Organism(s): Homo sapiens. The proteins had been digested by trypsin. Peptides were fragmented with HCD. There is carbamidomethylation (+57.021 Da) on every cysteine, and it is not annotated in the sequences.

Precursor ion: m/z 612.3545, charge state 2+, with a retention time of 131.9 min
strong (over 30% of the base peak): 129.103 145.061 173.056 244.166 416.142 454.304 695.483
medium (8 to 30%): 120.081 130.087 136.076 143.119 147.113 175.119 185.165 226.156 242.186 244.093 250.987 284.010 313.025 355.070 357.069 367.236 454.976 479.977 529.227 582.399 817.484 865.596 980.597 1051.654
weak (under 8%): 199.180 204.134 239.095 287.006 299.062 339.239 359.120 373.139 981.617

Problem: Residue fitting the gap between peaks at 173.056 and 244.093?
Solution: With a residue mass of 71.037, alanine (A) matches the gap of 71.037.

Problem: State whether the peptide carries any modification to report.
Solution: Yes, it has carbamylation on the N-terminus.

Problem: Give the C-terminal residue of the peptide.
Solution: Lysine (K).

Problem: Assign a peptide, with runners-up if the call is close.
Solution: [+43.0058]-EADGILKPLPK
Assignment confidence: firm, 99%

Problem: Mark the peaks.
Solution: b1 173.056, y2 244.166, y1-18 129.103, y4 454.304, y6 695.483, b4 416.142, a1 145.061, y1 147.113, b2 244.093, y8 865.596, y5 582.399, y2-18 226.156, y10 1051.654, b5 529.227, y1-17 130.087, internal-LK 242.186, b3 359.120, y3-18 339.239

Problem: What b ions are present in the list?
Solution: b1, b2, b3, b4 and b5.

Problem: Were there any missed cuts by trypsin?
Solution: No, none.